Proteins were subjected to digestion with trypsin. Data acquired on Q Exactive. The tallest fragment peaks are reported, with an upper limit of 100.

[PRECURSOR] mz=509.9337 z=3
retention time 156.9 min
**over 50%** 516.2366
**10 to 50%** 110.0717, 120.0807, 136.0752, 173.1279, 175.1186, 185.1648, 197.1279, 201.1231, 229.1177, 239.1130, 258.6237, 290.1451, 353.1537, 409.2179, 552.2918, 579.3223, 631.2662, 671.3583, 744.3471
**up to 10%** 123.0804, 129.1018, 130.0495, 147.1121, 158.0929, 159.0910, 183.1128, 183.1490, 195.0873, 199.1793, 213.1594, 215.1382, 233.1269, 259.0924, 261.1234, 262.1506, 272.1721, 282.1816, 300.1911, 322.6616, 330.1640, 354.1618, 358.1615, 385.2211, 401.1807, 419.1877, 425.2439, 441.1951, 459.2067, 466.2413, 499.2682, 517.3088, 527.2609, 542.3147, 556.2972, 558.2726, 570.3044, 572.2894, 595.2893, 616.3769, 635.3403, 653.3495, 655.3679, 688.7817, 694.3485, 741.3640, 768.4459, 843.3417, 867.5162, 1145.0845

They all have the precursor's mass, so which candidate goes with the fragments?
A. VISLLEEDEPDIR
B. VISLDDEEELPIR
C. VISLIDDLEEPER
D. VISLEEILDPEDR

(D)

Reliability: high
Peak identities: 158.09 -> y1-NH3, 173.13 -> int. IS-CO, 175.12 -> y1, 183.11 -> int. IS-H2O, 185.16 -> a2, 201.12 -> int. IS, 213.16 -> b2, 229.12 -> int. LD, 258.62 -> y4 2+, 259.09 -> int. EE, 282.18 -> b3-H2O, 290.15 -> y2, 300.19 -> b3, 330.16 -> int. SLE, 401.18 -> y3-H2O, 419.19 -> y3, 459.21 -> int. SLEE, 516.24 -> y4, 542.31 -> b5, 631.27 -> y5, 653.35 -> b6-H2O, 671.36 -> b6, 744.35 -> y6